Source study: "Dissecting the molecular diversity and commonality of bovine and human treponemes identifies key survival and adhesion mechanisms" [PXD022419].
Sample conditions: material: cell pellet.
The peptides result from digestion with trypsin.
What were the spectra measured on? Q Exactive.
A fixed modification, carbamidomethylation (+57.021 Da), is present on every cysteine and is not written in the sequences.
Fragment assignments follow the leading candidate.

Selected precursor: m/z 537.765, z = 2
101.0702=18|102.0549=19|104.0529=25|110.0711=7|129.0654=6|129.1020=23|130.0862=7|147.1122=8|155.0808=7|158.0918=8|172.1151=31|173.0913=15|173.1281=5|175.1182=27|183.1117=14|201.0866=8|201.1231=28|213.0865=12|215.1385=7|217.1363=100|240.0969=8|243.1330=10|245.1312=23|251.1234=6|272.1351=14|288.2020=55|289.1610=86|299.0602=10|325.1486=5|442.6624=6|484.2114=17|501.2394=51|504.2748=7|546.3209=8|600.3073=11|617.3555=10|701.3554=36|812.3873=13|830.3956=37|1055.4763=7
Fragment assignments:
* 175.1182 = y_1
* 289.1610 = y_2
* 501.2394 = y_4
* 251.1234 = y_4++
* 600.3073 = y_5
* 701.3554 = y_6
* 830.3956 = y_7
* 245.1312 = b_2
* 158.0918 = y_1-NH3
* 272.1351 = y_2-NH3
* 484.2114 = y_4-NH3
* 812.3873 = y_7-H2O
* 217.1363 = a_2
* 173.1281 = internal TV-CO
* 183.1117 = internal TV-H2O
* 201.1231 = internal TV
* 213.0865 = internal PD
* 215.1385 = internal LE-CO
* 243.1330 = internal LE
* 102.0549 = imm. E
* 104.0529 = imm. M
Sequences that fit:
* MLETVPDNR [secure]
Calculated mass: 1073.5175 Da; Source protein: Transposase (putative) YhgA-like domain-containing protein (HMPREF9195_01612, A0AA87NLY5); Residues: 7-15; Observed mass: 1073.515 Da; Order taken from the database: M1-L2, P6-D7